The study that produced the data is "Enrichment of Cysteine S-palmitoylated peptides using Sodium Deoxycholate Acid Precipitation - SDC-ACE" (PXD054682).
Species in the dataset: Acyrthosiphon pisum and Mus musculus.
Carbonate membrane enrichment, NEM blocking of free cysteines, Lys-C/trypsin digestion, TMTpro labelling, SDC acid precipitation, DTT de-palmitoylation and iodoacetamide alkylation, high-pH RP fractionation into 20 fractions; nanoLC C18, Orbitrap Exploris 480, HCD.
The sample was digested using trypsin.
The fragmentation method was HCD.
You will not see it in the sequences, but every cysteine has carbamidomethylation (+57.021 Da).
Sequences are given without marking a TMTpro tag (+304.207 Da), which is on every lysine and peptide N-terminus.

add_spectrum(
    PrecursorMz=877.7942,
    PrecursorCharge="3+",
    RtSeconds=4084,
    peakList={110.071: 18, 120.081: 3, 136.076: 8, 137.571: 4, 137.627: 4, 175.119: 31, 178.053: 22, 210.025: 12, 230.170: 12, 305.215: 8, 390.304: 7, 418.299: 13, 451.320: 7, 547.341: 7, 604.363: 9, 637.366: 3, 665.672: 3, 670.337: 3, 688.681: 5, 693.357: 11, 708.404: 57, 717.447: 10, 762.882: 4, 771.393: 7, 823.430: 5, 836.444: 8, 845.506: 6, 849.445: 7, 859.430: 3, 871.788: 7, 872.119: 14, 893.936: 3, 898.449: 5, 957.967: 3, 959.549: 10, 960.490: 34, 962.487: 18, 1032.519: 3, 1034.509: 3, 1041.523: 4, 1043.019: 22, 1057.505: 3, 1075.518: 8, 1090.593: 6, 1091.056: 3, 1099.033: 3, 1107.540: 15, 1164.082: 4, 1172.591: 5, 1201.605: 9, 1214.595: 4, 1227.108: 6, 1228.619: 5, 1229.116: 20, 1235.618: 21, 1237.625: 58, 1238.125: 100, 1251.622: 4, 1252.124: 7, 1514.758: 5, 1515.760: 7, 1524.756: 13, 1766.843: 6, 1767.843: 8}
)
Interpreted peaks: y1 (175.119), y5 (637.366), y6 (708.404), y7 (823.430), y8 (960.490), y9 (1075.518), y13++ (771.393), y15++ (893.936), y16++ (957.967), y18++ (1043.019), y19++ (1107.540), b1 (418.299), b2 (547.341), b3 (604.363), b4 (717.447), b5 (845.506), b6 (959.549), b7 (1090.593), b12++ (836.444), b14++ (962.487), b16++ (1041.523), b17++ (1091.056), b18++ (1172.591), y9-H2O (1057.505), y10-NH3 (1214.595), y13-NH3 (1524.756), y13-NH3++ (762.882), y18-NH3++ (1034.509), y19-NH3++ (1099.033), b16-H2O++ (1032.519), b18-NH3++ (1164.082), a1 (390.304), precursor-H2O+++ (871.788), precursor-NH3+++ (872.119), immonium H (110.071), immonium Y (136.076), intact tag (305.215)
First choice: IEGIQNMPNVRDHDASVYLR
How sure: secure
Elemental formula: C107[13C]7H184N32[15N]2O35S | Calculated mass: 2630.3560 Da | Intensity explained: 52% | Protein match: Sarcosine dehydrogenase, mitochondrial (Sardh, Q99LB7) | Location: 302-321 | Organism: Mus musculus | Observed mass: 2630.361 Da | Residues whose order the peaks leave open: P8-R11